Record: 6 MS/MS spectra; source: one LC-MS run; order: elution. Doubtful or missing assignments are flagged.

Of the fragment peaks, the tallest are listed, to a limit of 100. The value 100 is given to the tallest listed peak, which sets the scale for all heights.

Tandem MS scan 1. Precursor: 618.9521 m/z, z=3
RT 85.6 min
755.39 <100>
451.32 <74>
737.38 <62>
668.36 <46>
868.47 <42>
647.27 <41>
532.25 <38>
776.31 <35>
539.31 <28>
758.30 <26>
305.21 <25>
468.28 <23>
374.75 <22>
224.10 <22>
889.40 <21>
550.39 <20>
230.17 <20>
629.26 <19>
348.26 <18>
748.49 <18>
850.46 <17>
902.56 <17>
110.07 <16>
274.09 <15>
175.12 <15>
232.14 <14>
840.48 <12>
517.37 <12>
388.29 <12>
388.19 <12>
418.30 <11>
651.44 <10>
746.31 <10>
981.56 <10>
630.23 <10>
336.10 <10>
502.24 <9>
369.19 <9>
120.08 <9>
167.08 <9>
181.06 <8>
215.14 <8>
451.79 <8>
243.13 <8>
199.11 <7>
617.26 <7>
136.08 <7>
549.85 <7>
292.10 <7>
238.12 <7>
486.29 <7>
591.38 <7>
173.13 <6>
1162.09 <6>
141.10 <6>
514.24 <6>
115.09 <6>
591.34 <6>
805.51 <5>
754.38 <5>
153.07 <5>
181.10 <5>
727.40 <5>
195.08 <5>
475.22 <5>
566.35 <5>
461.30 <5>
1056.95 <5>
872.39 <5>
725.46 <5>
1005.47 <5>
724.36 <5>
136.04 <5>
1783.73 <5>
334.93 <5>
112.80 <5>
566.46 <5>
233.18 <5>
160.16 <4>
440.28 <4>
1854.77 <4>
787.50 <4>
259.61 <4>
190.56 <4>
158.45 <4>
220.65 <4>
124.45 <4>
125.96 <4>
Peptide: [TMTpro]-YAESILEN[Deamidated]GS[Phospho]SSGR, fairly high
Calculated mass: 1853.8369 Da; Neutral mass: 1853.834 Da
Assignments: 175.12 -> y1; 232.14 -> y2; 630.23 -> y6; 468.28 -> b1; 539.31 -> b2; 668.36 -> b3; 755.39 -> b4; 868.47 -> b5; 981.56 -> b6; 388.19 -> y4-H2O; 475.22 -> y5-H3PO4; 238.12 -> y5-H3PO4^2; 532.25 -> y6-H3PO4; 647.27 -> y7-H3PO4; 776.31 -> y8-H3PO4; 889.40 -> y9-H3PO4; 737.38 -> b4-H2O; 850.46 -> b5-H2O; 440.28 -> a1; 727.40 -> a4; 840.48 -> a5; 215.14 -> LE-CO internal; 243.13 -> LE internal; 136.08 -> imm Y; 305.21 -> whole tag

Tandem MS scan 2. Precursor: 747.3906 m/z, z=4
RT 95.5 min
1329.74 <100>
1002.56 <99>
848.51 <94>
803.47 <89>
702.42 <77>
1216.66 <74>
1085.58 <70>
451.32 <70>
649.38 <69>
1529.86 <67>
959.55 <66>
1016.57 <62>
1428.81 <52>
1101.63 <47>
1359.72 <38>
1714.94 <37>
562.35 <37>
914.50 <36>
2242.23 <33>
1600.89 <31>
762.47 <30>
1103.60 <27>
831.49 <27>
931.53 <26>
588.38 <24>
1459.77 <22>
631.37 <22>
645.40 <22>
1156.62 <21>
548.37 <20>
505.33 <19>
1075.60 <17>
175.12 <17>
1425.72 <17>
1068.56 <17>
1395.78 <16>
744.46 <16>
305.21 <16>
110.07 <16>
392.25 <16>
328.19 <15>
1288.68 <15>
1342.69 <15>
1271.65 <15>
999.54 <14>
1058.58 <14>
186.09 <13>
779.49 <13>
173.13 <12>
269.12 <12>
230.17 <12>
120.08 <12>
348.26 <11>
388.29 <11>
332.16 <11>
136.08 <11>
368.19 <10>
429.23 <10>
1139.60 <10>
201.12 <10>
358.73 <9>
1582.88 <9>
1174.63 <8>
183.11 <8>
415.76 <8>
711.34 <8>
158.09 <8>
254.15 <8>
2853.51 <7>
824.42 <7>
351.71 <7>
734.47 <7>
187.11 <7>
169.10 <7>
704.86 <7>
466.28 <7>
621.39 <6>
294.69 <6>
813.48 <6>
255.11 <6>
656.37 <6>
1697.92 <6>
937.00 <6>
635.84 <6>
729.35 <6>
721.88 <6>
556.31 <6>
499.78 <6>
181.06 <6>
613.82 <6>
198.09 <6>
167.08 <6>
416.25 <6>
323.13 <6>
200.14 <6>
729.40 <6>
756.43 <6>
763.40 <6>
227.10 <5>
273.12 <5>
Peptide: [TMTpro]-SLGSLS[Phospho]QGSANATVLDVAQTGGHK[TMTpro], high
Calculated mass: 2985.5418 Da; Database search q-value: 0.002; Neutral mass: 2985.533 Da
Assignments: 451.32 -> y1; 588.38 -> y2; 294.69 -> y2^2; 645.40 -> y3; 702.42 -> y4; 351.71 -> y4^2; 803.47 -> y5; 931.53 -> y6; 1002.56 -> y7; 1101.63 -> y8; 1216.66 -> y9; 1329.74 -> y10; 1428.81 -> y11; 1529.86 -> y12; 1600.89 -> y13; 1714.94 -> y14; 937.00 -> y16^2; 392.25 -> b1; 505.33 -> b2; 562.35 -> b3; 649.38 -> b4; 762.47 -> b5; 914.50 -> y6-NH3; 656.37 -> y10-H2O^2; 756.43 -> y12-H2O^2; 1582.88 -> y13-H2O; 1697.92 -> y14-NH3; 631.37 -> b4-H2O; 744.46 -> b5-H2O; 831.49 -> b6-H3PO4; 959.55 -> b7-H3PO4; 1016.57 -> b8-H3PO4; 1103.60 -> b9-H3PO4; 1174.63 -> b10-H3PO4; 1288.68 -> b11-H3PO4; 1359.72 -> b12-H3PO4; 621.39 -> a4; 734.47 -> a5; 158.09 -> QG-CO internal; 173.13 -> SL-CO internal; 183.11 -> SL-H2O internal; 186.09 -> QG internal; 201.12 -> SL internal; 255.11 -> QGS-H2O internal; 273.12 -> QGS internal; 328.19 -> VLD internal; 429.23 -> TVLD internal; 110.07 -> imm H; 305.21 -> whole tag

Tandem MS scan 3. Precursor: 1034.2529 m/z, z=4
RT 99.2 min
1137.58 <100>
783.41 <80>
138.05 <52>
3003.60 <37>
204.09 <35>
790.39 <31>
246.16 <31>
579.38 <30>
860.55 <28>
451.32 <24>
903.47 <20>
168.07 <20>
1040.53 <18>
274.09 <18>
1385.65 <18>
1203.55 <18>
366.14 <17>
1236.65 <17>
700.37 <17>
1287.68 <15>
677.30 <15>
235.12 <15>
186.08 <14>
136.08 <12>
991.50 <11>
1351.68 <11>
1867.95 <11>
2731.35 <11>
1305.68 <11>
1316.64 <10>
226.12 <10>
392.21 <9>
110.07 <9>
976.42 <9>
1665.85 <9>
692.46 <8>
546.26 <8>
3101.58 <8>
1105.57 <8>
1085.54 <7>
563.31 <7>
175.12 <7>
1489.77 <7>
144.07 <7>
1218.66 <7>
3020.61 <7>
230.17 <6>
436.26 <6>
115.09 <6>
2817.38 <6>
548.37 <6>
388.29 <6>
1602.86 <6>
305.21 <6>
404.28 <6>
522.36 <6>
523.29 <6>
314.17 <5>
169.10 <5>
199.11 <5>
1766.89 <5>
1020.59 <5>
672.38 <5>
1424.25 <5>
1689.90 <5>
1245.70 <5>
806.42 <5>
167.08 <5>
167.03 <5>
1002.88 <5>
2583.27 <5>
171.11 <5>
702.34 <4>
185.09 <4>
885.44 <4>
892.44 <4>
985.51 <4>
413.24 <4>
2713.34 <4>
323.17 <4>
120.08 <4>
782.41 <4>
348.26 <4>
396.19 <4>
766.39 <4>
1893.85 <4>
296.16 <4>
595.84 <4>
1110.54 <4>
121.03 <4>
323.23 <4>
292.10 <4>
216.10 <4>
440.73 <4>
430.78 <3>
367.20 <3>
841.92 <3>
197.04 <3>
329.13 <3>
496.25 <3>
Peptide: [TMTpro]-SGNHT[Phospho]PPQLSPSLSQSTYTTGGSLDVPHIIMQGDAR, high
Calculated mass: 4132.9850 Da; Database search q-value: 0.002; Neutral mass: 4132.982 Da; Termini: one end was not made by the enzyme
Assignments: 175.12 -> y1; 246.16 -> y2; 546.26 -> y5; 677.30 -> y6; 790.39 -> y7; 903.47 -> y8; 1040.53 -> y9; 1137.58 -> y10; 1236.65 -> y11; 1351.68 -> y12; 1665.85 -> y16; 1766.89 -> y17; 2731.35 -> y26; 563.31 -> b3; 700.37 -> b4; 1203.55 -> b8; 1316.64 -> b9; 702.34 -> b10^2; 2713.34 -> y26-H2O; 783.41 -> b5-H3PO4; 392.21 -> b5-H3PO4^2; 440.73 -> b6-H3PO4^2; 1105.57 -> b8-H3PO4; 1218.66 -> b9-H3PO4; 1305.68 -> b10-H3PO4; 1385.65 -> b10-H2O; 1489.77 -> b12-H3PO4; 1602.86 -> b13-H3PO4; 841.92 -> b13-H2O^2; 1689.90 -> b14-H3PO4; 885.44 -> b14-H2O^2; 672.38 -> a4; 167.08 -> SP-H2O internal; 185.09 -> SP internal; 216.10 -> SQ internal; 226.12 -> PQ internal; 235.12 -> PH internal; 323.17 -> PPQ internal; 436.26 -> PPQL internal; 523.29 -> PPQLS internal; 110.07 -> imm H; 136.08 -> imm Y; 305.21 -> whole tag

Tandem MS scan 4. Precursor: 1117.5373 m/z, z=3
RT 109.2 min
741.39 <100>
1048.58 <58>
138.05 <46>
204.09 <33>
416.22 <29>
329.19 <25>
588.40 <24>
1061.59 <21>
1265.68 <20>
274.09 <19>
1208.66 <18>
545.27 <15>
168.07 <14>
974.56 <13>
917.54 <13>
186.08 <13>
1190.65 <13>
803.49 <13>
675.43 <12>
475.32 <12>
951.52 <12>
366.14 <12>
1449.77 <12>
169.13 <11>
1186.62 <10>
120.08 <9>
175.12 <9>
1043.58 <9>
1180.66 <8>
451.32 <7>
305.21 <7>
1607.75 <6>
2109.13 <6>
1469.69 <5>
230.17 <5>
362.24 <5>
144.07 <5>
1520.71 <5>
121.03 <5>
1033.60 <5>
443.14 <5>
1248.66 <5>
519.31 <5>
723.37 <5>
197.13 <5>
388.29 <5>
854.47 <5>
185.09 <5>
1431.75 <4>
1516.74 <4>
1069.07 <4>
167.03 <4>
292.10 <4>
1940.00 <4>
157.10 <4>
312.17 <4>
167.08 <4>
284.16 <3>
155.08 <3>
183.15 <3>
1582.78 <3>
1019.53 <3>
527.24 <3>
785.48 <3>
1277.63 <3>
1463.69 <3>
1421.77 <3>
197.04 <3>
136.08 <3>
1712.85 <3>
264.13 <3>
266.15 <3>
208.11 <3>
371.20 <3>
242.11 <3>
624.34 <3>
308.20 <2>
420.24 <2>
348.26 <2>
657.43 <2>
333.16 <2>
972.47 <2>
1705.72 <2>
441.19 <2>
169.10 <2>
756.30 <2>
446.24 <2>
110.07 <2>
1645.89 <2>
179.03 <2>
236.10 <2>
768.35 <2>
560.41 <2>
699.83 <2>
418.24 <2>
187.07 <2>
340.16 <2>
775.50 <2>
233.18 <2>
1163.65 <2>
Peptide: [TMTpro]-GLLSQNGSFGPSPVSGGEC[Carbamidomethyl]S[Phospho]PPLPVESPGR, high
Calculated mass: 3349.5975 Da; Neutral mass: 3349.590 Da
Assignments: 175.12 -> y1; 329.19 -> y3; 416.22 -> y4; 545.27 -> y5; 741.39 -> y7; 371.20 -> y7^2; 854.47 -> y8; 951.52 -> y9; 1048.58 -> y10; 1705.72 -> y16; 362.24 -> b1; 475.32 -> b2; 588.40 -> b3; 675.43 -> b4; 803.49 -> b5; 917.54 -> b6; 974.56 -> b7; 1061.59 -> b8; 1208.66 -> b9; 1265.68 -> b10; 1449.77 -> b12; 1645.89 -> b14; 312.17 -> y3-NH3; 264.13 -> y5-H2O^2; 723.37 -> y7-H2O; 1277.63 -> y12-H3PO4; 1463.69 -> y14-H3PO4; 1520.71 -> y15-H3PO4; 1607.75 -> y16-H3PO4; 657.43 -> b4-H2O; 785.48 -> b5-H2O; 1043.58 -> b8-H2O; 1190.65 -> b9-H2O; 1248.66 -> b10-NH3; 1431.75 -> b12-H2O; 560.41 -> a3; 775.50 -> a5; 1033.60 -> a8; 1180.66 -> a9; 1421.77 -> a12; 155.08 -> GP internal; 157.10 -> PS-CO internal; 167.08 -> PS-H2O internal; 169.13 -> PV-CO internal; 185.09 -> PS internal; 187.07 -> GE internal; 197.13 -> PV internal; 242.11 -> GPS internal; 266.15 -> SPV-H2O internal; 284.16 -> SPV internal; 308.20 -> PPL internal; 527.24 -> PVSGGE internal; 120.08 -> imm F; 305.21 -> whole tag

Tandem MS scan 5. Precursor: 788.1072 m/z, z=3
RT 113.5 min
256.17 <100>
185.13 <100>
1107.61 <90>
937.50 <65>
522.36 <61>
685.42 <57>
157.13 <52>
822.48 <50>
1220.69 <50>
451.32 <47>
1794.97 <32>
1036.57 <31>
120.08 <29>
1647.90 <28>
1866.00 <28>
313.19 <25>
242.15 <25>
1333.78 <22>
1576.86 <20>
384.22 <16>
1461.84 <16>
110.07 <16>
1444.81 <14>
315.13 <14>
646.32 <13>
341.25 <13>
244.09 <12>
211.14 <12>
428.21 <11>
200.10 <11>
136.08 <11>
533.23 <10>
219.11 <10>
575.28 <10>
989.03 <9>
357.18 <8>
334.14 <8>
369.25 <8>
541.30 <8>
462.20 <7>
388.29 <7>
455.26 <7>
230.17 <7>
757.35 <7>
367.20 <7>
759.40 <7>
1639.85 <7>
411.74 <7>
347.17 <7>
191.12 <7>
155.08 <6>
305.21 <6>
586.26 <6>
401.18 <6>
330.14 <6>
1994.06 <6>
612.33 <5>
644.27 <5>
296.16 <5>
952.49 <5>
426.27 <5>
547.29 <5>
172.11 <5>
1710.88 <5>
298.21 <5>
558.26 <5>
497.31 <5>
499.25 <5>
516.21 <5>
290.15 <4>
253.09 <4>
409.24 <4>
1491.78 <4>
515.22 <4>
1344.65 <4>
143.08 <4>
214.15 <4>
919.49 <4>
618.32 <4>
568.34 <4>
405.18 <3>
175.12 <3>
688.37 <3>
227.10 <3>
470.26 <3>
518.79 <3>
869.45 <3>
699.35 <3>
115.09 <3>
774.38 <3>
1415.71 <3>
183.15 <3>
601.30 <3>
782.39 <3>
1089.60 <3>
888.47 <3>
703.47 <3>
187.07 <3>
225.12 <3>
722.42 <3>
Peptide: IAALQAFADQLIAVDHYAK[TMTpro], high
Calculated mass: 2361.3017 Da; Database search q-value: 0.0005; Neutral mass: 2361.300 Da
Assignments: 451.32 -> y1; 522.36 -> y2; 685.42 -> y3; 822.48 -> y4; 411.74 -> y4^2; 937.50 -> y5; 1036.57 -> y6; 518.79 -> y6^2; 1107.61 -> y7; 1220.69 -> y8; 1333.78 -> y9; 1461.84 -> y10; 1576.86 -> y11; 1647.90 -> y12; 1794.97 -> y13; 1866.00 -> y14; 1994.06 -> y15; 1089.60 -> y17^2; 185.13 -> b2; 256.17 -> b3; 369.25 -> b4; 497.31 -> b5; 568.34 -> b6; 919.49 -> y5-H2O; 1444.81 -> y10-NH3; 722.42 -> y10-H2O^2; 989.03 -> y15-NH3^2; 157.13 -> a2; 341.25 -> a4; 115.09 -> AA-CO internal; 143.08 -> AA internal; 172.11 -> QA-CO internal; 187.07 -> AD internal; 191.12 -> AF-CO internal; 200.10 -> QA internal; 214.15 -> LQ-CO internal; 219.11 -> AF internal; 242.15 -> LQ internal; 244.09 -> DQ internal; 253.09 -> DH internal; 290.15 -> AFA internal; 298.21 -> LIA internal; 313.19 -> ALQ internal; 315.13 -> ADQ internal; 334.14 -> FAD internal; 347.17 -> QAF internal; 357.18 -> DQL internal; 384.22 -> AALQ internal; 405.18 -> AFAD internal; 426.27 -> QLIA internal; 428.21 -> ADQL internal; 462.20 -> FADQ internal; 470.26 -> DQLI internal; 515.22 -> VDHY internal; 110.07 -> imm H; 120.08 -> imm F; 136.08 -> imm Y; 305.21 -> whole tag

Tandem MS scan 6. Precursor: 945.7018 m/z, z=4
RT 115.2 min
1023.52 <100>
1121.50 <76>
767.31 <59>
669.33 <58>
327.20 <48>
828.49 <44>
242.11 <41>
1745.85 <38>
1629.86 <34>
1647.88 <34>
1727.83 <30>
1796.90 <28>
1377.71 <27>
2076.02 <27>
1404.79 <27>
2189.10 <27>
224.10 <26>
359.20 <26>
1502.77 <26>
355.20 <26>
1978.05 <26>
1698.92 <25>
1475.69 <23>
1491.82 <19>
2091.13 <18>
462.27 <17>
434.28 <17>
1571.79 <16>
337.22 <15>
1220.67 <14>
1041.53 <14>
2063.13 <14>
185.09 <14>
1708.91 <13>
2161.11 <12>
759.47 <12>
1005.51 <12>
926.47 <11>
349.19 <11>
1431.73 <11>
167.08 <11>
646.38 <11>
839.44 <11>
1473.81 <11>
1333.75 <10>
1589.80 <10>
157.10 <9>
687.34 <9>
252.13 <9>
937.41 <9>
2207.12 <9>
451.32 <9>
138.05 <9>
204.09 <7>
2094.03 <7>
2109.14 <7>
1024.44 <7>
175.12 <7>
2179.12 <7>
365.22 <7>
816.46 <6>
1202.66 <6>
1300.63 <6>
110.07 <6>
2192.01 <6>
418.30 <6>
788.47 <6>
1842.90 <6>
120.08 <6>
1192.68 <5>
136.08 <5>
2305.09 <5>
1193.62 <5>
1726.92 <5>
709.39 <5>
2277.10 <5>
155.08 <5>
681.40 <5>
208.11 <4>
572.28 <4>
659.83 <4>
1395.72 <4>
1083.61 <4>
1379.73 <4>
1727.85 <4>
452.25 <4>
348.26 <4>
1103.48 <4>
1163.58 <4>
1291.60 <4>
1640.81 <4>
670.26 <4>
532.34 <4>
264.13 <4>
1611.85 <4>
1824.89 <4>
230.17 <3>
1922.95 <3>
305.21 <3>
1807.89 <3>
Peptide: [TMTpro]-LNNLS[Phospho]PASHLASSS[Phospho]PPPGLPSGLPSGLPSGS[Phospho]PSR, very low; [TMTpro]-LNNLSPAS[Phospho]HLASSS[Phospho]PPPGLPSGLPSGLPSGS[Phospho]PSR, very low; [TMTpro]-LNNLS[Phospho]PASHLASS[Phospho]SPPPGLPSGLPSGLPSGS[Phospho]PSR, very low; [TMTpro]-LNNLSPAS[Phospho]HLASS[Phospho]SPPPGLPSGLPSGLPSGS[Phospho]PSR, very low
Same sequence; the site is what is uncertain.
Neutral mass: 3778.778 Da
Assignments for the first candidate: 175.12 -> y1; 359.20 -> y3; 670.26 -> y6; 767.31 -> y7; 937.41 -> y9; 1024.44 -> y10; 1121.50 -> y11; 1291.60 -> y13; 1475.69 -> y15; 418.30 -> b1; 532.34 -> b2; 646.38 -> b3; 759.47 -> b4; 926.47 -> b5; 1023.52 -> b6; 659.83 -> b9^2; 1431.73 -> b10; 1502.77 -> b11; 1589.80 -> b12; 2192.01 -> b18; 2305.09 -> b19; 572.28 -> y6-H3PO4; 669.33 -> y7-H3PO4; 839.44 -> y9-H3PO4; 1103.48 -> y11-H2O; 1193.62 -> y13-H3PO4; 1377.71 -> y15-H3PO4; 828.49 -> b5-H3PO4; 1005.51 -> b6-H2O; 1083.61 -> b8-H3PO4; 1163.58 -> b8-H2O; 1220.67 -> b9-H3PO4; 1300.63 -> b9-H2O; 1333.75 -> b10-H3PO4; 1404.79 -> b11-H3PO4; 1491.82 -> b12-H3PO4; 1571.79 -> b12-H2O; 1745.85 -> b14-H3PO4; 1842.90 -> b15-H3PO4; 2094.03 -> b18-H3PO4; 2207.12 -> b19-H3PO4; 2277.10 -> a19; 155.08 -> PG internal; 157.10 -> PS-CO internal; 167.08 -> PS-H2O internal; 185.09 -> PS internal; 224.10 -> PSG-H2O internal; 242.11 -> PSG internal; 252.13 -> PPG internal; 349.19 -> PPPG internal; 355.20 -> GLPS internal; 365.22 -> PPGL internal; 452.25 -> PGLPS internal; 462.27 -> PPPGL internal; 110.07 -> imm H; 305.21 -> whole tag

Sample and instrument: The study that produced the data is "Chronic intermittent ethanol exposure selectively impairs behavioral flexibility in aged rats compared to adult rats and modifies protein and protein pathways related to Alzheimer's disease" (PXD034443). The material is from Rattus norvegicus. Conditions of this sample: material: hippocampus; time: aged (70 weeks old at start); extract: phosphopeptide enrichment; tmt mix: ethanol gavage and water gavage rats; fraction: 4. Digestion was done with trypsin. Instrument: Q Exactive HF.